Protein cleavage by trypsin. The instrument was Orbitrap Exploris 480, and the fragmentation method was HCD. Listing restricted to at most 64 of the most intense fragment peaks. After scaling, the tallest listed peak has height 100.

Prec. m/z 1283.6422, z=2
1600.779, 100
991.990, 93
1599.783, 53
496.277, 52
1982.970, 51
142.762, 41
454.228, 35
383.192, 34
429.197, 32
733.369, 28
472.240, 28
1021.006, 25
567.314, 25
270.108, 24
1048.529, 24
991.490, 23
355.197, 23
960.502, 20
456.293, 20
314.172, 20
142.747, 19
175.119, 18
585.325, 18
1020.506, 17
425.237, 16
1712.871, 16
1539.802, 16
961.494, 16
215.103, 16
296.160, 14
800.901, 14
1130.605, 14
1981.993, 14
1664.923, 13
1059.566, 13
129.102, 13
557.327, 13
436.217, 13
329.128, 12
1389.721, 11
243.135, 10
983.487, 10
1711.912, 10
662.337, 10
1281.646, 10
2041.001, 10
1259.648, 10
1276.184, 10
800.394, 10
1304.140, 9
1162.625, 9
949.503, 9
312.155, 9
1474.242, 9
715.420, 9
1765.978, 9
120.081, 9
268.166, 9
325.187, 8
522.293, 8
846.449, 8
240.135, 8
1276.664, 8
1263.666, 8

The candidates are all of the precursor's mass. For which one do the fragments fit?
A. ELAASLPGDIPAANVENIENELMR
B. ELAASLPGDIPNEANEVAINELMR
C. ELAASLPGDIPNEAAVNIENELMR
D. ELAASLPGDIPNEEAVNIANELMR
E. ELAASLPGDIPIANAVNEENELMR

D. Matched ions (b and y): 11 for A, 13 for B, 12 for C, 17 for D and 11 for E.

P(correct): 99%
Labelled peaks: y1 at 175.119 | y5 at 662.337 | y6 at 733.369 | y7 at 846.449 | y8 at 960.502 | y9 at 1059.566 | y10 at 1130.605 | y11 at 1259.648 | y14 at 1599.783 | y14++ at 800.394 | y15 at 1712.871 | y18 at 1981.993 | y18++ at 991.490 | b2 at 243.135 | b3 at 314.172 | b5 at 472.240 | b6 at 585.325 | b3-H2O at 296.160 | b5-H2O at 454.228 | b6-H2O at 567.314 | b10-H2O at 949.503 | internal LPG at 268.166 | internal PGD at 270.108 | internal IPN at 325.187 | internal SLPG at 355.197 | internal LPGD at 383.192 | internal EEAV at 429.197 | y14++ iso1 at 800.901 | y14 iso1 at 1600.779